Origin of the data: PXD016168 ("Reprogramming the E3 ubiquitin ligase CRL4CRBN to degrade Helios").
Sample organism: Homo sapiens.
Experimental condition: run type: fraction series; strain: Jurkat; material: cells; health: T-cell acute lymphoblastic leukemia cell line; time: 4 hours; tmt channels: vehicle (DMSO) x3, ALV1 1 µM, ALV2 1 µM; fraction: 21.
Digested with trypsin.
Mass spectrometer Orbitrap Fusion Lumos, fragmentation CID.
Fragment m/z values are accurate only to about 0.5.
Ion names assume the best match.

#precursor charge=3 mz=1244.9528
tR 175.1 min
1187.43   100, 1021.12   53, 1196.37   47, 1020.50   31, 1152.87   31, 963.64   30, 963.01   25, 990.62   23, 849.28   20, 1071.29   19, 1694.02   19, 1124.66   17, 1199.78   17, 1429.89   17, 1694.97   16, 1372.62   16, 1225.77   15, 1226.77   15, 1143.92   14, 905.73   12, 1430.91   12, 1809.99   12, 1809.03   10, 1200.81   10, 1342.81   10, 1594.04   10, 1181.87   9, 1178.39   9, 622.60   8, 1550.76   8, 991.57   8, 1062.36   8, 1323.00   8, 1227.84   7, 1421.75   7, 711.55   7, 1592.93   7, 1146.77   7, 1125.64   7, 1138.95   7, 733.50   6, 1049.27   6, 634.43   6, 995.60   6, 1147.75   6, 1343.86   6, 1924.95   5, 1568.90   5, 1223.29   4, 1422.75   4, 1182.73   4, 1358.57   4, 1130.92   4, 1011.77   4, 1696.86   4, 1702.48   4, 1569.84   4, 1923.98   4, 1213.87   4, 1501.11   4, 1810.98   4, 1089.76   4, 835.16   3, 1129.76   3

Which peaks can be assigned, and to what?
ion	m/z
y6+	634.43
y7+ +V	733.50
y10+ +GTV	990.62
y11+ +V	1089.76
y12+ +G	1146.77
y13++ +P	622.60
y14+ +V	1342.81
y15+ +S	1429.89
y16+ +Y	1592.93
y17+ +T	1694.02
y18+ +D	1809.03
y19+ +D	1923.98
b6+	995.60
b7+ +E	1124.66
b10+ +PAE	1421.75
b10++	711.55
b11+ +F	1568.90
b12+ +Q	1696.86
b12++	849.28
b14+ +ID	1924.95
b15++ +D	1020.50
b16++ +T	1071.29
b17++ +Y	1152.87
b18++ +S	1196.37
b21++ +VPG	1323.00
b22++ +V	1372.62
b27++	1594.04
y12-NH3+	1129.76
y13-H2O+	1225.77
b16-H2O++	1062.36
y10+ isotope	991.57
b7+ isotope	1125.64
y14+ isotope	1343.86
b10+ isotope	1422.75
y15+ isotope	1430.91
b11+ isotope	1569.84
y17+ isotope	1694.97

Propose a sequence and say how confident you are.
- [TMT6plex]-TSYREEEPAEFQIDDTYSVPGVGTVVSGTTLR 0.99

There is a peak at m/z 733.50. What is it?
That peak, m/z 733.50, is y7+: the last 7 residues (VSGTTLR), charge 1+.